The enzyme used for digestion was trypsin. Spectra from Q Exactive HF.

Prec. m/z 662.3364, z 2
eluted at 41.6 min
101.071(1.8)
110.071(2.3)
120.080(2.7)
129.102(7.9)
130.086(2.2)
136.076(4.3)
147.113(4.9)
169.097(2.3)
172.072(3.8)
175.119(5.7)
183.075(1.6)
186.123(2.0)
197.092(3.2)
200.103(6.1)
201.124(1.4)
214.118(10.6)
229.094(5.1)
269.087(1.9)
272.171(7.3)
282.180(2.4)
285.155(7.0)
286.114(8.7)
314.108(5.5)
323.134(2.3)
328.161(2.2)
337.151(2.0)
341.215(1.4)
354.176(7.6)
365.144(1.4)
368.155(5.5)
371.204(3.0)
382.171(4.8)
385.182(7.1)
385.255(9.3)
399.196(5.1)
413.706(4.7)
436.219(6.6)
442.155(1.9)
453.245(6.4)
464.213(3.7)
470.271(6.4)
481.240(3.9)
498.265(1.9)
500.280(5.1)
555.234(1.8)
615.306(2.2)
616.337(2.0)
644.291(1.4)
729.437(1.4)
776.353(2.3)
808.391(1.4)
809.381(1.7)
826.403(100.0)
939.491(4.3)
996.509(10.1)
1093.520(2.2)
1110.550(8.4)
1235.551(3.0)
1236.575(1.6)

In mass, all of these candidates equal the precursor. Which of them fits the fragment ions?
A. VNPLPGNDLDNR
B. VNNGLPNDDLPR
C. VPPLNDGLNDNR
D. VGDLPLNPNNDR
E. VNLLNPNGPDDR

The answer is B. Matching b and y ions: 3 for A, 14 for B, 1 for C, 1 for D and 4 for E.

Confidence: 0.99
Matched peaks: 175.119: y1 +R, 272.171: y2 +P, 385.255: y3 +L, 500.280: y4 +D, 615.306: y5 +D, 826.403: y7 +PN, 413.706: y7^2+, 939.491: y8 +L, 996.509: y9 +G, 1110.550: y10 +N, 214.118: b2 +VN, 328.161: b3 +N, 385.182: b4 +G, 498.265: b5 +L, 808.391: y7-H2O, 809.381: y7-NH3, 1093.520: y10-NH3, 197.092: b2-NH3, 368.155: b4-NH3, 481.240: b5-NH3, 186.123: a2, 470.271: a5, 172.072: NG internal, 229.094: NN internal, 285.155: NGL internal, 286.114: NNG internal, 399.196: NNGL internal, 442.155: PNDD internal